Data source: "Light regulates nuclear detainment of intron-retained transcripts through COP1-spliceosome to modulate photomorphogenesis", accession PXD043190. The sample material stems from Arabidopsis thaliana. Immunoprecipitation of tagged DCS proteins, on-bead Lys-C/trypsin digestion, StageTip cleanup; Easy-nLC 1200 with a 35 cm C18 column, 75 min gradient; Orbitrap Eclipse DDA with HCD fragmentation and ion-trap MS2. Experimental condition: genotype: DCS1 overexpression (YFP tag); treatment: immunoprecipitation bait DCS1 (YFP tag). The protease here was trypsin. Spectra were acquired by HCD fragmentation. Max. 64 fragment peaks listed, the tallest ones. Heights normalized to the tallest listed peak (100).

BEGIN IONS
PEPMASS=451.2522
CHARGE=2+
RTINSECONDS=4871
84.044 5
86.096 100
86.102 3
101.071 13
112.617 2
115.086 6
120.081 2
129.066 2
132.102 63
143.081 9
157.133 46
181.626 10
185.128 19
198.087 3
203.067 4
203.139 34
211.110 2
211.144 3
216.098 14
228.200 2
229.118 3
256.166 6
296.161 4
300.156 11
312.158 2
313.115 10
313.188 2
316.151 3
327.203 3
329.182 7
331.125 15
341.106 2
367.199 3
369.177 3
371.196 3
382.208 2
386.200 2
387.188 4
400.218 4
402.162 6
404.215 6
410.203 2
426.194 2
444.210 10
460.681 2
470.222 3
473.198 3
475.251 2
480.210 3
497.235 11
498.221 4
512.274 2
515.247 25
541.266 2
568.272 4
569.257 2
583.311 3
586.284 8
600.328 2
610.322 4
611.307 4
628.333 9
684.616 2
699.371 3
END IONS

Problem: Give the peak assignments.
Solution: 84.04 imm. Q-NH3, 86.10 imm. L/I, 101.07 imm. Q, 115.09 internal-AA-CO, 132.10 y1, 143.08 internal-AA, 157.13 a2, 185.13 b2, 198.09 internal-SQ-H2O, 203.07 internal-DS, 203.14 y2, 216.10 internal-SQ, 229.12 internal-LD, 256.17 y3-H2O, 300.16 b3, 313.12 internal-DSQ-H2O, 313.19 internal-QIA, 316.15 internal-LDS, 329.18 internal-SQI, 331.13 internal-DSQ, 369.18 b4-H2O, 387.19 b4, 400.22 internal-SQIA, 444.21 internal-LDSQ, 497.24 b5-H2O, 498.22 b5-NH3, 515.25 b5, 610.32 b6-H2O, 611.31 b6-NH3, 628.33 b6, 699.37 b7

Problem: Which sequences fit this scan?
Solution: ALDSQIAAL
Est. probability: 99%
Alternatives: none found

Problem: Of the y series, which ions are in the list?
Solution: y1 and y2.